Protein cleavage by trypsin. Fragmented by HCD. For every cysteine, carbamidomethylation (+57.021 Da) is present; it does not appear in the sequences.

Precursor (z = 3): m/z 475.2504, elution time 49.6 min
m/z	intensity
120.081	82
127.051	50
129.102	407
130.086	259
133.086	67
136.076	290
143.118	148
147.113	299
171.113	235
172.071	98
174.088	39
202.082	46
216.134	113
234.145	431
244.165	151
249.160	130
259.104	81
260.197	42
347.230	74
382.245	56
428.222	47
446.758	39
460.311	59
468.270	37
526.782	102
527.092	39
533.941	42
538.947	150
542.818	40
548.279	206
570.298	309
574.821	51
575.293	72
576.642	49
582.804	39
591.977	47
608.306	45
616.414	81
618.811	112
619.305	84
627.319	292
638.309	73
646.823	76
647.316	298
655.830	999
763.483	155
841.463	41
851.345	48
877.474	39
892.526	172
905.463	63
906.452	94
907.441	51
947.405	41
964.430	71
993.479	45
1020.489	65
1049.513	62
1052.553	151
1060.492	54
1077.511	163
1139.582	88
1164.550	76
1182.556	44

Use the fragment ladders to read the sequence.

The precursor appears at m/z 475.2504 with charge 3+; its neutral mass is 1422.729 Da.

We read the y series from the C-terminus, starting from water plus a proton (19.018):
y1 147.113: +128.095 = K
y2 234.145: +87.032 = S
y3 347.230: +113.085 = L/I
y4 460.311: +113.081 = L/I
y5 616.414: +156.103 = R
y6 763.483: +147.069 = F
y7 892.526: +129.043 = E
y8 1052.553: +160.027 = C(+57.02)
y9 1139.582: +87.029 = S
MH+ - last y ion: 284.15 = possibly Q + R (order not shown)

The b-ion series, read from the N-terminus, with a start of 1.007 (one proton):
b2 171.113: +170.106 = possibly A + V, or G + L/I (order not shown)
b(n) 964.430: +793.317 = residues not identified by this step
b(n) 1077.511: +113.081 = L/I
How far from the last b ion to MH+ minus water? 328.22 = residues not identified by this step

Between the cleavages of b 171.113 and y 1139.582, by the precursor mass: 114.05 = N

From these steps alone: [170.106]NSCEFRLLSK. L = Leu or Ile.

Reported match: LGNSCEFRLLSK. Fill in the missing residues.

170.106 Da is LG, whose residues add up to 170.106.
The whole peptide comes to 1422.729 Da, against 1422.729 measured.

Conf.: very strong, 99%
Ions assigned: y11++ 655.830 | y2 234.145 | y1-H2O 129.102 | y9++ 570.298 | y1 147.113 | y11-NH3++ 647.316 | y10++ 627.319 | y1-NH3 130.086 | b2 171.113 | y7 892.526 | b9 1077.511 | y6 763.483 | y8 1052.553 | a2 143.118 | y2-H2O 216.134 | y10-NH3++ 618.811 | y8++ 526.782 | int GN 172.071 | y9 1139.582 | Imm-F 120.081 | int GNS 259.104 | y5 616.414 | y11-H2O++ 646.823 | y3 347.230 | b8 964.430 | a9 1049.513 | y4 460.311 | y6++ 382.245 | b9-NH3 1060.492 | int NS 202.082 | b8-NH3 947.405 | int NS-CO 174.088